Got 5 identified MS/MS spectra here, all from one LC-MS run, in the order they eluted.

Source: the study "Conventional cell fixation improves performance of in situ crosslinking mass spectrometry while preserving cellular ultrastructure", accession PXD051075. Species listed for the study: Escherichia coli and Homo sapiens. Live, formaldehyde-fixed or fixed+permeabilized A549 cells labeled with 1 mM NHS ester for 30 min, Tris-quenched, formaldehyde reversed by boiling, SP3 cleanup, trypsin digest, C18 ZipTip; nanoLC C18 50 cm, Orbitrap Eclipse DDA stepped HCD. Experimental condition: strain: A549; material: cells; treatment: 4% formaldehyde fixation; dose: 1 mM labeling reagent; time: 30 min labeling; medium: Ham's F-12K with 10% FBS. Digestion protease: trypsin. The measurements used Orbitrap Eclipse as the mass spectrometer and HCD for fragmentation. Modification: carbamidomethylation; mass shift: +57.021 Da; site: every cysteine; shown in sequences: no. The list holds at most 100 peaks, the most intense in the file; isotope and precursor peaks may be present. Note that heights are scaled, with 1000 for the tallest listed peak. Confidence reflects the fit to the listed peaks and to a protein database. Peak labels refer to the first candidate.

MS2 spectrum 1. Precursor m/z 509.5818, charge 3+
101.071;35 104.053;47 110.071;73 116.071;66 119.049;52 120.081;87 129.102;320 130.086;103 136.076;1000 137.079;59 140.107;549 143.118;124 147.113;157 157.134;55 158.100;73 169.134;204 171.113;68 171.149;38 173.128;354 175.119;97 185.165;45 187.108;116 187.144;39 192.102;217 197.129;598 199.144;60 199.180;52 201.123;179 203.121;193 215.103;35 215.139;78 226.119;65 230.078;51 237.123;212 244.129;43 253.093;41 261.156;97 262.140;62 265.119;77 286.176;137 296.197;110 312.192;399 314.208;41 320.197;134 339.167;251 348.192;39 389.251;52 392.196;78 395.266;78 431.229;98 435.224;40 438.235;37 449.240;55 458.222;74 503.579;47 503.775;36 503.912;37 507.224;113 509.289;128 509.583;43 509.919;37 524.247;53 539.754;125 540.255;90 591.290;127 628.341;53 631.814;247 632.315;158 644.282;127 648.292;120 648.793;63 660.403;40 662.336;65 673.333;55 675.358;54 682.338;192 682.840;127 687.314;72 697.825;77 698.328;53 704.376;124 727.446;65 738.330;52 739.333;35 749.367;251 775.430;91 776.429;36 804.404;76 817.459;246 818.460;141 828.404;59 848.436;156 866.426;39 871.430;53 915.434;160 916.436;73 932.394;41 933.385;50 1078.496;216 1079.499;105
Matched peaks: 173.128 [a2], 1078.496 [y9], 201.123 [b2], 915.434 [y8-CH4SO], 320.197 [a3], 591.290 [y5], 539.754 [y9^2+], 1079.499 [y9 isotope], 431.229 [b4-H2O], 175.119 [y1], 540.255 [y9^2+ isotope], 120.081 [imm. F], 916.436 [y8-CH4SO isotope], 449.240 [b4], 503.579 [p-H2O^3+], 104.053 [imm. M], 509.583 [p^3+], 348.192 [b3], 503.912 [p-H2O^3+ isotope], 509.919 [p^3+ isotope]
First choice: SIFTVCLDATM(ox)PR (good)
Formula: C65H107N17O21S2; Bonds covered: 5 of 12; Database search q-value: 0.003; Source protein: Carnitine O-acetyltransferase (CRAT, P43155); Residues the ladder does not order: S1-I2, V5-D8, A9-P12

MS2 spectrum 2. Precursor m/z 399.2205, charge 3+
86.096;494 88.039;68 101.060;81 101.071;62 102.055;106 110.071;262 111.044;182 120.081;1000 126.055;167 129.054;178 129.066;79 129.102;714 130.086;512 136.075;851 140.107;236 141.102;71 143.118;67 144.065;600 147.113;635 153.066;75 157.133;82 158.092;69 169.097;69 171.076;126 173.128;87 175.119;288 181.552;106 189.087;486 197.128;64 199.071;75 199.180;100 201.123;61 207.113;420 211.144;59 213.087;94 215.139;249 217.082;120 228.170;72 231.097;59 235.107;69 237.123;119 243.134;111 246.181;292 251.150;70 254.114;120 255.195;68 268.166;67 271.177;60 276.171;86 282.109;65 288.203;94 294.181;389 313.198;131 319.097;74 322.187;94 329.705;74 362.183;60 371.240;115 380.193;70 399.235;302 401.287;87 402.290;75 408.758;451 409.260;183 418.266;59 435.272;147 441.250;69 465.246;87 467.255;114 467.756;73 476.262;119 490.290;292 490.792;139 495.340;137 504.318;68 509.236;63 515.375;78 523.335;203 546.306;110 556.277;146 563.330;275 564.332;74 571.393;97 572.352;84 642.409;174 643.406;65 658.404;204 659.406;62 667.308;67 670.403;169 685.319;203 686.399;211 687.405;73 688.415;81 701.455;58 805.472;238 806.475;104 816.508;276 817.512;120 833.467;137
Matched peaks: 120.081 [imm. F], 136.075 [imm. Y], 129.102 [y1-H2O], 147.113 [y1], 130.086 [y1-NH3], 86.096 [imm. L/I], 189.087 [a2], 408.758 [y7^2+], 294.181 [y2], 490.290 [y8^2+], 816.508 [y7], 409.260 [y7^2+ isotope], 490.792 [y8^2+ isotope], 313.198 [GVR internal], 817.512 [y7 isotope], 217.082 [b2], 476.262 [YGVR internal], 276.171 [y2-H2O], 199.071 [b2-H2O], 88.039 [a1], 504.318 [y4]
First choice: DTYGVRPLFK (firm)
Formula: C56H86N14O15; Bonds covered: 5 of 9; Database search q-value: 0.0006; Source protein: Asparagine synthetase [glutamine-hydrolyzing] (ASNS, P08243); Residues the ladder does not order: D1-T2, G4-R6, P7-L8

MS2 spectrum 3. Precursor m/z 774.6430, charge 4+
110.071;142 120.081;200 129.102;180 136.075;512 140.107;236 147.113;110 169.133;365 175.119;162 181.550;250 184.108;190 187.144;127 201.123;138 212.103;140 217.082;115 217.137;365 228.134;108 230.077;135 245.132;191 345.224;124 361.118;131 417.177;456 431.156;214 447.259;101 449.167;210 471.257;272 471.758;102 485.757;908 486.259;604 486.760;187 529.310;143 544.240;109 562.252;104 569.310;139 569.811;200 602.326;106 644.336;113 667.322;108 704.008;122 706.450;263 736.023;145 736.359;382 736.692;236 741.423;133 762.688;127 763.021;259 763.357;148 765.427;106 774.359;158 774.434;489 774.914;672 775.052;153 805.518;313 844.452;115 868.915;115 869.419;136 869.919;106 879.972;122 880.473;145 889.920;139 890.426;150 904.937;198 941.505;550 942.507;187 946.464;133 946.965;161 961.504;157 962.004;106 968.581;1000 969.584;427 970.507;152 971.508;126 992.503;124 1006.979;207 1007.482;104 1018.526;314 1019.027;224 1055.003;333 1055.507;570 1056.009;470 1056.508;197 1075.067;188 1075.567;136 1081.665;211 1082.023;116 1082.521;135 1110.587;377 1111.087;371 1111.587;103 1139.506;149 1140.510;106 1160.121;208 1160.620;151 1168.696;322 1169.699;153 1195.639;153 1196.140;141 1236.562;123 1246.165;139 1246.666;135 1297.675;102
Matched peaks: 486.259 [LDEK internal], 941.505 [y8], 136.075 [imm. Y], 1110.587 [y19^2+], 1111.087 [y19^2+ isotope], 217.137 [a2], 1018.526 [y17^2+], 471.257 [y8^2+], 1019.027 [y17^2+ isotope], 1160.121 [y20^2+], 245.132 [b2], 1075.067 [y18^2+], 942.507 [y8 isotope], 175.119 [y1], 961.504 [y16^2+], 1195.639 [y21^2+], 1160.620 [y20^2+ isotope], 880.473 [y15^2+ isotope], 529.310 [y4], 1196.140 [y21^2+ isotope], 1246.165 [y22^2+], 1075.567 [y18^2+ isotope], 1246.666 [y22^2+ isotope], 361.118 [MND internal], 879.972 [y15^2+], 844.452 [y7], 644.336 [y5], 962.004 [y16^2+ isotope], 1111.587 [y19^2+ 2nd isotope], 1297.675 [y11], 471.758 [y8^2+ isotope]
First choice: LMNDMTAVALNYGIYKQDLPSLDEKPR (firm)
Formula: C136H219N35O43S2; Bonds covered: 15 of 26; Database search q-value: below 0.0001; Source protein: Heat shock protein 105 kDa (HSPH1, Q92598); Residues the ladder does not order: L1-M2, N3-M5, G13-K16, Q17-L19, S21-L22, E24-P26

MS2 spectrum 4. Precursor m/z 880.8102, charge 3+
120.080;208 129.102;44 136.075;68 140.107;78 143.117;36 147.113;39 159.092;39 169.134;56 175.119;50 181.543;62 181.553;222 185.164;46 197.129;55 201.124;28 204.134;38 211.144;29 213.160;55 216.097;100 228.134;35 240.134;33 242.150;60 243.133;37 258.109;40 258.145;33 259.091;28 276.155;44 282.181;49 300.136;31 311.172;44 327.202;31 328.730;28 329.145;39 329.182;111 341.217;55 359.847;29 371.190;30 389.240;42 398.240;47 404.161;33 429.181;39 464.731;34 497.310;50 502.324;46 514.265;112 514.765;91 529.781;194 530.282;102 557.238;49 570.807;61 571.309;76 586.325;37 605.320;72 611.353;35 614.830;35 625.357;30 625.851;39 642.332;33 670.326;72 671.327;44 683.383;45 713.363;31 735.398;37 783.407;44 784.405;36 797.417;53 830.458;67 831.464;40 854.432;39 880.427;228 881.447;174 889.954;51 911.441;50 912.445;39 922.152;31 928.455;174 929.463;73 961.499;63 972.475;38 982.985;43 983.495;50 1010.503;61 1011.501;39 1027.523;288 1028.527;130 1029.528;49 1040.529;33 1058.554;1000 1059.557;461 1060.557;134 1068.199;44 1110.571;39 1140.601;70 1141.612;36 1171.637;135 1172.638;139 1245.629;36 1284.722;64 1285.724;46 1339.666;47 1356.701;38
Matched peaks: 1058.554 [y9], 1059.557 [y9 isotope], 1027.523 [b10], 529.781 [y9^2+], 928.455 [b9], 1172.638 [y10 isotope], 1171.637 [y10], 1060.557 [y9 2nd isotope], 1028.527 [b10 isotope], 329.182 [LSQ internal], 530.282 [y9^2+ isotope], 216.097 [SQ internal], 929.463 [b9 isotope], 670.326 [PMAEQL internal], 1140.601 [b11], 830.458 [y7], 1284.722 [y11], 961.499 [y8], 1010.503 [b10-NH3], 242.150 [LQ internal], 213.160 [b2], 341.217 [b3], 797.417 [b8], 497.310 [b5], 557.238 [PMAEQ internal], 1029.528 [b10 2nd isotope], 398.240 [b4], 185.164 [a2], 1285.724 [y11 isotope], 502.324 [y4], 276.155 [y2], 671.327 [PMAEQL internal isotope], 129.102 [y1-H2O], 311.172 [LSQ-H2O internal], 389.240 [y3], 258.109 [EQ internal], 831.464 [y7 isotope], 429.181 [PMAE internal], 1011.501 [b10-NH3 isotope], 147.113 [y1], 329.145 [AEQ internal], 243.133 [LE internal], 586.325 [y10^2+], 1141.612 [b11 isotope], 611.353 [b6], 258.145 [y2-H2O], 300.136 [PMA internal], 371.190 [EQL internal], 211.144 [LP internal], 201.124 [LS internal]
First choice: VLQGVNGEMVLSQLLPMAEQLLEK isolated at M+1 (good)
Formula: C116H199N29O36S2; Bonds covered: 18 of 23; Residues the ladder does not order: V1-L2, G7-E8, S12-Q13, A18-Q20

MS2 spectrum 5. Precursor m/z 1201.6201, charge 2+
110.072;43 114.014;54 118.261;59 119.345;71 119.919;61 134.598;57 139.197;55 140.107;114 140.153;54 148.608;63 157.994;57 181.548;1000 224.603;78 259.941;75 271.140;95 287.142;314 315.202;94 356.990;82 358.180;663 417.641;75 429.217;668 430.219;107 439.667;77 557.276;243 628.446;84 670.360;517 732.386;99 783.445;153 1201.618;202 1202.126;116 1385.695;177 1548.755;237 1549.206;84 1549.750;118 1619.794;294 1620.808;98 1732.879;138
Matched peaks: 429.217 [b4], 358.180 [b3], 670.360 [b6], 287.142 [b2], 1619.794 [y13], 557.276 [b5], 1548.755 [y12], 1201.618 [p^2+], 1385.695 [y11], 783.445 [b7], 1732.879 [y14], 1549.750 [y12 isotope], 1202.126 [p^2+ isotope], 430.219 [b4 isotope], 732.386 [y6], 1620.808 [y13 isotope], 271.140 [AAQ internal]
First choice: (ac)-MIAAQLLAYYFTELKDDQVK (good)
Formula: C111H172N24O33S; Bonds covered: 9 of 19; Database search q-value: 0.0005; Source protein: Hexokinase-1 (HK1, P19367); Residues the ladder does not order: M1-I2, Y10-L14, K15-K20